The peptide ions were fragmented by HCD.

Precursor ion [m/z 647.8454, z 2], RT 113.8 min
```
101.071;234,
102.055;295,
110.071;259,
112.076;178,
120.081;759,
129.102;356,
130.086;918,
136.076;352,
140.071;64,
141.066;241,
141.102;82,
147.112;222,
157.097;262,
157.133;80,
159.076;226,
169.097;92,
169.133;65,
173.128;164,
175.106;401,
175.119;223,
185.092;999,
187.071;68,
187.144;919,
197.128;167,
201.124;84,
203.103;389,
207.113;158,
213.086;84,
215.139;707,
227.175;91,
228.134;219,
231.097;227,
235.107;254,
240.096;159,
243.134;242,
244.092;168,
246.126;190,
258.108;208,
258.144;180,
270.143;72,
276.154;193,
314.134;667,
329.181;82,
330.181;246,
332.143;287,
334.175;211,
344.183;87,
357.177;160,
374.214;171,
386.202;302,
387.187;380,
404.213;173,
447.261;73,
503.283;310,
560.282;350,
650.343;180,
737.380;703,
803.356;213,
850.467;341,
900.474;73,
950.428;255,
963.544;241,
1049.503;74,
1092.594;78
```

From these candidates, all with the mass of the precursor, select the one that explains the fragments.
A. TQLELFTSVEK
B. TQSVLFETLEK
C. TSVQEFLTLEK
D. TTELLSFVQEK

Candidate D: TTELLSFVQEK. b and y ions matched to peaks: 2 for A, 2 for B, 2 for C and 11 for D.

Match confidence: 0.99
Peak assignments:
185.09,b2-H2O
130.09,y1-NH3
120.08,Imm-F
215.14,internal EL-CO
737.38,y6
314.13,b3-H2O
175.11,a2
203.10,b2
387.19,y3-NH3
129.10,y1-H2O
850.47,y7
503.28,y4
386.20,y3-H2O
102.06,Imm-E
332.14,b3
235.11,internal SF
243.13,internal EL
963.54,y8
101.07,Imm-Q
231.10,internal TE
147.11,y1
228.13,internal VQ
334.18,internal SFV
258.11,internal QE
276.15,y2
258.14,y2-H2O
650.34,y5
404.21,y3
173.13,internal LS-CO
357.18,internal VQE
240.10,internal QE-H2O
207.11,internal SF-CO
227.18,internal LL
344.18,internal TEL
213.09,internal TE-H2O
201.12,internal LS
1092.59,y9
447.26,internal LSFV